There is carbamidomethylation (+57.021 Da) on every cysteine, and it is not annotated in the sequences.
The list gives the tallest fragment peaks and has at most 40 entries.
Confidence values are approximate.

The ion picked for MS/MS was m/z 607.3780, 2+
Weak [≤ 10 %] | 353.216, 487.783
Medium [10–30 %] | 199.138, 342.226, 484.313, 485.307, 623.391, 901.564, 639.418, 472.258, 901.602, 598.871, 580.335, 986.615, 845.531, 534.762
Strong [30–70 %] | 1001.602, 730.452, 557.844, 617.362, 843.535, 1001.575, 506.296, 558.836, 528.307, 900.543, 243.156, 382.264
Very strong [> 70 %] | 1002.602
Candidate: VLTGLINKIDK
Confidence: firm
Modified residues: none; Monoisotopic mass: 1212.7442 Da; Precursor mass error: -2.2 ppm; Intensity explained: 42%; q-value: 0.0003; Residues the ladder does not order: N7-K11
Peak identities: 617.362 = y5+, 730.452 = y6+, 843.535 = y7+, 900.543 = y8+, 1001.602 = y9+, 557.844 = y10++, 484.313 = b5+, 485.307 = y4-H2O+, 353.216 = b4-H2O+, 598.871 = p-NH3++

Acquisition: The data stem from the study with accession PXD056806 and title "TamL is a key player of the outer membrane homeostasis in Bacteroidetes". This sample is of Flavobacterium johnsoniae origin. Recorded for this sample: medium: CYE medium. The peptides come from proteins digested with trypsin. The instrument used was timsTOF Pro.